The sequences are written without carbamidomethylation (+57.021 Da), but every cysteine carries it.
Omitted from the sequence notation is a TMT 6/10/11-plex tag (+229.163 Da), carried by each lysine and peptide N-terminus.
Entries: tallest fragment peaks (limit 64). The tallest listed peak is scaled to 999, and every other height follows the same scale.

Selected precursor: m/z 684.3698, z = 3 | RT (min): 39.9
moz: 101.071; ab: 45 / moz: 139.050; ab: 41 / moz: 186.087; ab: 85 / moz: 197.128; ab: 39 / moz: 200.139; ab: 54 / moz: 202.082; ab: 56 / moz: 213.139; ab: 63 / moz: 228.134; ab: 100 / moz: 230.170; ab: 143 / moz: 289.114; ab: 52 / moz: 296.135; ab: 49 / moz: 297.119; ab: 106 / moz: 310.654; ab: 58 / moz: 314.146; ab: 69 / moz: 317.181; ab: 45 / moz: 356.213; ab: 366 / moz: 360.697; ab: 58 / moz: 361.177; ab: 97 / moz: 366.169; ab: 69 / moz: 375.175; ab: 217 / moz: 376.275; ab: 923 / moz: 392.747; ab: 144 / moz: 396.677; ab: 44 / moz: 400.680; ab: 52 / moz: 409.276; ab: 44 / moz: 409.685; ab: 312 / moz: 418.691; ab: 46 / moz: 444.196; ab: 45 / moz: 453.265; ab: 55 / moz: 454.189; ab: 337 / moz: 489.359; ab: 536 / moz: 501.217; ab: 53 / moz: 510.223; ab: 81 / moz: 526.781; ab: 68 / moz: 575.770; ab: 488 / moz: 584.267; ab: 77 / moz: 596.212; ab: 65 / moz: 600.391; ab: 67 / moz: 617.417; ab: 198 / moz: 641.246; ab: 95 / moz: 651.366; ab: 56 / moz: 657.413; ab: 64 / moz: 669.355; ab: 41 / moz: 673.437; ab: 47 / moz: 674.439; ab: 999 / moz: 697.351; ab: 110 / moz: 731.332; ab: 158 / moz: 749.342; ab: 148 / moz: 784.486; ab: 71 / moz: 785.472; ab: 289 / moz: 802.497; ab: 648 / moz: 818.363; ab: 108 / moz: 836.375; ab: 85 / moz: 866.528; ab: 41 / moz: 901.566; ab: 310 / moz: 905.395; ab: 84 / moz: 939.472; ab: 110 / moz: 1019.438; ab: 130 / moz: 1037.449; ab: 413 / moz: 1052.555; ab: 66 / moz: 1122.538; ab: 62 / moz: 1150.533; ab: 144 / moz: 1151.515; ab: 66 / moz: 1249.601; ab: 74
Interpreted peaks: 376.275 (y1) | 489.359 (y2) | 617.417 (y3) | 674.439 (y4) | 802.497 (y5) | 901.566 (y6) | 454.189 (b2) | 749.342 (b5) | 836.375 (b6) | 1037.449 (b8) | 1150.533 (b9) | 1249.601 (b10) | 600.391 (y3-NH3) | 657.413 (y4-NH3) | 785.472 (y5-NH3) | 356.213 (b2-H3PO4) | 453.265 (b3-H3PO4) | 651.366 (b5-H3PO4) | 731.332 (b5-H2O) | 818.363 (b6-H2O) | 905.395 (b7-H2O) | 939.472 (b8-H3PO4) | 1019.438 (b8-H2O) | 1052.555 (b9-H3PO4) | 1122.538 (a9) | 186.087 (internal-QG) | 200.139 (internal-NI-CO) | 202.082 (internal-SN) | 228.134 (internal-NI) | 289.114 (internal-SSN) | 314.146 (internal-QGQ) | 584.267 (internal-PPTSSN) | 101.071 (imm Q) | 230.170 (cleaved tag)
Best hit: GS[Phospho]PPTSSNIVQGQIK
Confidence in the match: 99%
Formula: C80[13C]8H150N21[15N]2O30P; Calculated mass: 2050.0866 Da; Error: +0.5 ppm; Taxon: Homo sapiens

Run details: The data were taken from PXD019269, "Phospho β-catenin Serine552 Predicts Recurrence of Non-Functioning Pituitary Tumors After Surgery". The specimen is from Homo sapiens. Experimental condition: material: pituitary tumour tissue; clinical group: non-functioning pituitary tumour; extract: TiO2 phosphopeptide enrichment; tmt channels: non-invasive/non-recurrent (126), invasive (127, 129), recurrent (130); fraction: bRPLC fraction 3. For digestion, trypsin was used. Precursors were fragmented using HCD; instrument: LTQ Orbitrap.